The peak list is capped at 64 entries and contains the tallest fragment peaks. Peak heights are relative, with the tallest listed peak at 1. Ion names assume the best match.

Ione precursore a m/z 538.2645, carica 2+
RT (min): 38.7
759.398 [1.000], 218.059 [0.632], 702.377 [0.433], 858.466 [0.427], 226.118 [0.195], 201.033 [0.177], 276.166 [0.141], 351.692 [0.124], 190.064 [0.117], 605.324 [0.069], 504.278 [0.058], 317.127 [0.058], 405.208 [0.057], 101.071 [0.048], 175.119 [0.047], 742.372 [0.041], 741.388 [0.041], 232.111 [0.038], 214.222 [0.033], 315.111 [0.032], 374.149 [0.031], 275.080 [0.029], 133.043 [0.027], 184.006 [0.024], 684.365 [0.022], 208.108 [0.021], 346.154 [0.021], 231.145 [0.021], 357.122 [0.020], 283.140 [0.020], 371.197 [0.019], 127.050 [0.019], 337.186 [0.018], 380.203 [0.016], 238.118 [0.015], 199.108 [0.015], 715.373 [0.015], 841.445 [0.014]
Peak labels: y1 (175.119); y2 (276.166); y3 (405.208); y4 (504.278); y5 (605.324); y6 (702.377); y6 2+ (351.692); y7 (759.398); y7 2+ (380.203); y8 (858.466); b2 (218.059); b3 (317.127); b4 (374.149); y6-H2O (684.365); y7-H2O (741.388); y7-NH3 (742.372); y7-H2O 2+ (371.197); y8-NH3 (841.445); a2 (190.064); a4 (346.154); int(PT) (199.108); imm(C(cam)) (133.043)
Interpretation: GC(cam)VGPTVETR
Conf.: high
Alternatives: -
Modifications: carbamidomethylation on C2
Theoretical neutral mass: 1074.5128 Da
Mass error: +1.5 ppm
Intensity explained: 82%
Cleavages seen: 8 of 9
Source protein: Thrombospondin-like protein (M1TA62)
Residues: 208-217
Species: Stylophora pistillata
Precursor neutral mass: 1074.514 Da

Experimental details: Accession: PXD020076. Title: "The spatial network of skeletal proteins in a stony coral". Organism: Stylophora pistillata. Recorded for this sample: material: skeleton (cleaned skeletal powder); treatment: BS3 cross-linking; extract: EDTA-soluble skeletal organic matrix. The digestion used trypsin. Instrument | Q Exactive HF.